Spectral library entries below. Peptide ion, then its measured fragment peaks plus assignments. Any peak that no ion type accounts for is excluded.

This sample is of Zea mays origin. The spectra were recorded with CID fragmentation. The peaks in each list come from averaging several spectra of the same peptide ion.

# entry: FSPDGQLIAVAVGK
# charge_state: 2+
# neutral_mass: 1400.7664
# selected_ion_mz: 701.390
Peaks
• 207.110/7% a2
• 235.106/5% b2
• 270.106/6% int(PDG)
• 374.232/8% y4
• 473.301/4% y5
• 511.243/5% int(PDGQL)
• 544.339/16% y6
• 575.327/10% y12-H2O++
• 575.820/6% y12-NH3++
• 584.332/100% y12++
• 624.325/8% int(PDGQLI)
• 627.847/13% y13++
• 632.264/4% b6
• 657.421/19% y7
• 770.502/16% y8
• 898.565/7% y9
• 955.581/16% y10
• 1070.609/9% y11
• 1167.658/12% y12
Estimated confidence: near certain